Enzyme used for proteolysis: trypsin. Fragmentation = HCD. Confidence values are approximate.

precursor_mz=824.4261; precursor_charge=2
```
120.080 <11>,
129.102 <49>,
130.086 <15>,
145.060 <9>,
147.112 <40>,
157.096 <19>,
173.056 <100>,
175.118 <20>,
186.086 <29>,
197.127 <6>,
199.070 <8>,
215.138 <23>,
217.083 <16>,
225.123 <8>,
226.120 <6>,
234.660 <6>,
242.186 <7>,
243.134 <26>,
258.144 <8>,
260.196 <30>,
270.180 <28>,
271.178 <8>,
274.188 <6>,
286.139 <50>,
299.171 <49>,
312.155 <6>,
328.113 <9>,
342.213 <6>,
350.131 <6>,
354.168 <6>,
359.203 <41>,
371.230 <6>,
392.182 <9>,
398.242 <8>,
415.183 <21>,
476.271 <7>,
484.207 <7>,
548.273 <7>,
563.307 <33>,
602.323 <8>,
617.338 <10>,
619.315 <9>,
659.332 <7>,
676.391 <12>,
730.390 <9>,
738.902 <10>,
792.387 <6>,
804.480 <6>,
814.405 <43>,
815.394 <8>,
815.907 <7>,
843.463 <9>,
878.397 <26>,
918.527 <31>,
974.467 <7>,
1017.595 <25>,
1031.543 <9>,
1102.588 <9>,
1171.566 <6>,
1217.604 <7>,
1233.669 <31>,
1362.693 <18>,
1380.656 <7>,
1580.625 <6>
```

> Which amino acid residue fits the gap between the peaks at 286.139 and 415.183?
The gap is 129.044, which matches glutamate (E), residue mass 129.043.

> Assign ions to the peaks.
ion	m/z
y1 +K	147.112
y2 +L	260.196
y4 +SE	476.271
y5 +S	563.307
y6 +L	676.391
y7 +K	804.480
y8 +N	918.527
y9 +V	1017.595
y11 +SE	1233.669
y11(2+)	617.338
y12 +E	1362.693
b1 +(+43.01)-E	173.056
b2 +L	286.139
b3 +E	415.183
y1-H2O	129.102
y1-NH3	130.086
y2-H2O	242.186
y3-H2O	371.230
b4-H2O	484.207
a1	145.060
a2	258.144
prec-NH3(2+)	815.907
int ES-H2O	199.070
int LE-CO	215.138
int ES	217.083
int LE-H2O	225.123
int LE	243.134
int VNK	342.213

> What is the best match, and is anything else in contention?
(+43.01)-ELESEVNKLSSELK, 99%